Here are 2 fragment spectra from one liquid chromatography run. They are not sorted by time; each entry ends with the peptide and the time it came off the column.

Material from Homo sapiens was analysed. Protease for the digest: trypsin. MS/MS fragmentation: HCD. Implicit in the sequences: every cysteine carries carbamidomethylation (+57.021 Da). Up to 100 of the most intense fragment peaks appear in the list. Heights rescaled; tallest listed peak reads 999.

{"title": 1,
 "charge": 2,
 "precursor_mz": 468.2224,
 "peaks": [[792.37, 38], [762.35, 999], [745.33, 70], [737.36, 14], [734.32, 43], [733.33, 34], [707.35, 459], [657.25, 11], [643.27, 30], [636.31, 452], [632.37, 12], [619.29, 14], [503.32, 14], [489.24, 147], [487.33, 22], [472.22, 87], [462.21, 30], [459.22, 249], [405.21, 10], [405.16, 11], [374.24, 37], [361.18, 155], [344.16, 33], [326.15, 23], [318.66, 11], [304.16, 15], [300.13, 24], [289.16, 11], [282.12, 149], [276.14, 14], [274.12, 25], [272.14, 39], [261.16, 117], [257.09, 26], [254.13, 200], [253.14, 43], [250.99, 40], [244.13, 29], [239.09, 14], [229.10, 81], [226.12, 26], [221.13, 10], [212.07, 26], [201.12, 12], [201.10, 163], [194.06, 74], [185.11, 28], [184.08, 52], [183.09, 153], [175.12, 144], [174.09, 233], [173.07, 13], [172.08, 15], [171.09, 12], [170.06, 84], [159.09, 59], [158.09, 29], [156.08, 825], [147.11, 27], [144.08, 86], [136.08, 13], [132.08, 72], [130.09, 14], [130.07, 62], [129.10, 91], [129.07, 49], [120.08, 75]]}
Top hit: [Acetyl]-WAFQGER, 99%
Assignments:
175.12: y1
304.16: y2
361.18: y3
489.24: y4
636.31: y5
318.66: y5^2
707.35: y6
229.10: b1
300.13: b2
158.09: y1-NH3
344.16: y3-NH3
472.22: y4-NH3
619.29: y5-NH3
282.12: b2-H2O
201.10: a1
272.14: a2
459.22: p-H2O^2
120.08: Imm-F
159.09: Imm-W
Elution time: 32.0 minutes

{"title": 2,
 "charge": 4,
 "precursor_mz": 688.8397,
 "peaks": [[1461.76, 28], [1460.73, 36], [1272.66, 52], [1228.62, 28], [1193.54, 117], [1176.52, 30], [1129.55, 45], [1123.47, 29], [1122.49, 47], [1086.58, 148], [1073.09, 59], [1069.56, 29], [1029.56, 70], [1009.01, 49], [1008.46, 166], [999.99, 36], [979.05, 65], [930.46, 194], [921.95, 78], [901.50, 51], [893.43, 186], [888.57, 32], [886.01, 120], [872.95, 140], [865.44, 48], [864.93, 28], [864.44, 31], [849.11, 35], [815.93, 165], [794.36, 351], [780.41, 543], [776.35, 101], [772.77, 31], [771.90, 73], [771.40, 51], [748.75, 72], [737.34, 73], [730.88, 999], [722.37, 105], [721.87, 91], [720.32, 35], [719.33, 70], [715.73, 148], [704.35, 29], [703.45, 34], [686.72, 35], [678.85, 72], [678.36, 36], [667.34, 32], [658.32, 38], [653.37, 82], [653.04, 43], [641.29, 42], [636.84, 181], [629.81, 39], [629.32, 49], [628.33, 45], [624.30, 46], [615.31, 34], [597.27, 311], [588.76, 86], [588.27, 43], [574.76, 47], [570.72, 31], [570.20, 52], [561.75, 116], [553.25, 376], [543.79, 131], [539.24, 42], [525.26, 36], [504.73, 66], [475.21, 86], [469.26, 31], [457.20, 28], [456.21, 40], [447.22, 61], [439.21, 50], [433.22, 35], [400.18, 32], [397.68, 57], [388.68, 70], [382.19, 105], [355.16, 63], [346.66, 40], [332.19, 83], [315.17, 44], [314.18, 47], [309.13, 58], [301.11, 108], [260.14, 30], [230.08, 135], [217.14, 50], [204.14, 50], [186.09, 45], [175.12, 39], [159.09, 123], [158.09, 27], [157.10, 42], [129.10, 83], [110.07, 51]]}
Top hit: MIHGNPSGVDNAVSTWGGALRYHQGK, 99%
Assignments:
204.14: y2
332.19: y3
469.26: y4
901.50: y7
1029.56: y9
1086.58: y10
543.79: y10^2
1272.66: y11
636.84: y11^2
1460.73: y13
730.88: y13^2
780.41: y14^2
815.93: y15^2
872.95: y16^2
930.46: y17^2
382.19: b3
439.21: b4
553.25: b5
737.34: b7
794.36: b8
397.68: b8^2
893.43: b9
447.22: b9^2
1008.46: b10
504.73: b10^2
1122.49: b11
561.75: b11^2
1193.54: b12
597.27: b12^2
129.10: y1-H2O
314.18: y3-H2O
315.17: y3-NH3
1069.56: y10-NH3
628.33: y11-NH3^2
678.36: y12-H2O^2
678.85: y12-NH3^2
721.87: y13-H2O^2
722.37: y13-NH3^2
771.90: y14-NH3^2
921.95: y17-NH3^2
999.99: y19-NH3^2
719.33: b7-H2O
720.32: b7-NH3
776.35: b8-H2O
388.68: b8-H2O^2
1176.52: b12-NH3
588.27: b12-H2O^2
588.76: b12-NH3^2
217.14: a2
525.26: a5
865.44: a9
157.10: int(GV)
158.09: int(NA-CO)
186.09: int(NA)
230.08: int(DN)
301.11: int(DNA)
309.13: int(HGN)
400.18: int(VDNA)
456.21: int(PSGVD)
110.07: Imm-H
159.09: Imm-W
Elution time: 36.7 minutes